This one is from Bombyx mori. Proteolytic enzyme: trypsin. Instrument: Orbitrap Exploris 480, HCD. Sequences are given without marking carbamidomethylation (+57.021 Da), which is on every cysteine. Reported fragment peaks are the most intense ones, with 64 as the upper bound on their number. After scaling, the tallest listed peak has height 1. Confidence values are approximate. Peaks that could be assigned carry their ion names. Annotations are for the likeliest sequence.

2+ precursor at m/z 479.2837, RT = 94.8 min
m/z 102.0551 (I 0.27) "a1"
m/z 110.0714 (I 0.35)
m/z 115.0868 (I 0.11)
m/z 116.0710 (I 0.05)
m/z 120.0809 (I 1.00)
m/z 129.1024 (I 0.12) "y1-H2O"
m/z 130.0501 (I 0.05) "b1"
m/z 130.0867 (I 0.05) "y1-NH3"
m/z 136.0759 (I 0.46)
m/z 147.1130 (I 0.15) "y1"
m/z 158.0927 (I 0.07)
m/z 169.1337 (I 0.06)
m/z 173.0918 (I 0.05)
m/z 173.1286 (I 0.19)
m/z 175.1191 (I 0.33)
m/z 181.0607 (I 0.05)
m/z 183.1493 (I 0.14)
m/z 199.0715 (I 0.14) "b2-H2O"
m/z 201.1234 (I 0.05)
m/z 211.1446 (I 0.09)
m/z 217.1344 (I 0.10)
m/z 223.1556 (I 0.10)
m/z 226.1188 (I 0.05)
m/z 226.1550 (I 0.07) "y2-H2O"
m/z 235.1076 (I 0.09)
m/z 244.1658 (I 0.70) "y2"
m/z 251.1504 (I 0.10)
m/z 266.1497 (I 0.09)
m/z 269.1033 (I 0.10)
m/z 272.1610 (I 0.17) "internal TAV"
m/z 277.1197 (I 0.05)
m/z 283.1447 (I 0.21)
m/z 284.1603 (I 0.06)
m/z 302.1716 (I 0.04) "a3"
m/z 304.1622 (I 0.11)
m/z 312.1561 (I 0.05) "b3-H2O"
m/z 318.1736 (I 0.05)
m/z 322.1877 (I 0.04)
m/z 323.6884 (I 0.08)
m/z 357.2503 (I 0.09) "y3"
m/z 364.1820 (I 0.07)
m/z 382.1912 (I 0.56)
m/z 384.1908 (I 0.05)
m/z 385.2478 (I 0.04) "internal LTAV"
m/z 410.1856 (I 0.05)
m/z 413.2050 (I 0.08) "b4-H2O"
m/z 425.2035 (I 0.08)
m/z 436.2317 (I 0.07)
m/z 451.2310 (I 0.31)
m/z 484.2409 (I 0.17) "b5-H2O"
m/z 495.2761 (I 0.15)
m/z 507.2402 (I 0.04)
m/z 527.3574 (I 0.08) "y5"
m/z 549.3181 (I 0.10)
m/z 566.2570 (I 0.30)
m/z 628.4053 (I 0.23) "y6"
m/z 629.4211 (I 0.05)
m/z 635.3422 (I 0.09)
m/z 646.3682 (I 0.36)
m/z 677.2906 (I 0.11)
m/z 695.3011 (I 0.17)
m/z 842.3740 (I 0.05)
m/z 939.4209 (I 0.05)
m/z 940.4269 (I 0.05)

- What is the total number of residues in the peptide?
  Residue count: 9.

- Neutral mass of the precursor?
  The m/z less the proton mass (1.00728), all multiplied by 2, is 956.553 Da.

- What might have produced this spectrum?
  [+42.0106]-SSLTAVIPK (0.99)
Probably co-isolated: LMHIPFEDFER, 3+, precursor 478.57. Ions: 175.1191 (y1) | 304.1622 (y2) | 382.1912 (b3) | 451.2310 (y3) | 495.2761 (b4) | 566.2570 (y4) | 695.3011 (y5) | 842.3740 (y6) | 939.4209 (y7)